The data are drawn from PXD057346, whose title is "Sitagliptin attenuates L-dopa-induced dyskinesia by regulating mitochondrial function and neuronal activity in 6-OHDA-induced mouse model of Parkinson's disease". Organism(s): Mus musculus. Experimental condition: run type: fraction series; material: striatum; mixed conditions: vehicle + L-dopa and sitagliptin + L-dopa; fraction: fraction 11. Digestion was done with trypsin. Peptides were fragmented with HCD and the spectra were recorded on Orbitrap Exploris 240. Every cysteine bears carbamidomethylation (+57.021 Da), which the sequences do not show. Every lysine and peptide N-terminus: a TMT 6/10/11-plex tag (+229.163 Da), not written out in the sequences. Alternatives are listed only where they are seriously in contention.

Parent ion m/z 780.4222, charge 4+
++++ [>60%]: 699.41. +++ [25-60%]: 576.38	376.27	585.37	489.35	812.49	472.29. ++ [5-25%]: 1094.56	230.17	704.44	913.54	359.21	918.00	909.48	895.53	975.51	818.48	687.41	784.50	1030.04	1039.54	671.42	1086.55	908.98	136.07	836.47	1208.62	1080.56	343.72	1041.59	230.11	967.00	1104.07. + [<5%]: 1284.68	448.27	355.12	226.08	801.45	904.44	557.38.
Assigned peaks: b4 (699.41), y3 (576.38), y1 (376.27), b3 (585.37), y2 (489.35), b5 (812.49), b2 (472.29), b16 2+ (1094.56), tag ion (230.17), y4 (704.44), b6 (913.54), b1 (359.21), y13 2+ (918.00), y13-NH3 2+ (909.48), b6-H2O (895.53), y14 2+ (975.51), y5 (818.48), y4-NH3 (687.41), a5 (784.50), b15 2+ (1030.04), y15 2+ (1039.54), a4 (671.42), b13 2+ (908.98), Y immonium (136.07), y12 2+ (836.47), y4-H2O 2+ (343.72), b7 (1041.59), int TQ (230.11), y14-NH3 2+ (967.00), b9 (1284.68), y5-NH3 (801.45), a3 (557.38)
Proposed peptide: ELLNLTQQDYVNRIEELNQSLK, probability 0.99
Mods: only the fixed ones | Elemental formula: C131[13C]8H230N34[15N]2O44 | Monoisotopic mass: 3117.7076 Da | Explained intensity: 93% | Backbone bonds with an ion: 18 of 21 | Species: Mus musculus | Observed mass: 3117.660 Da | Residues the ladder does not order: V11-R13, I14-E15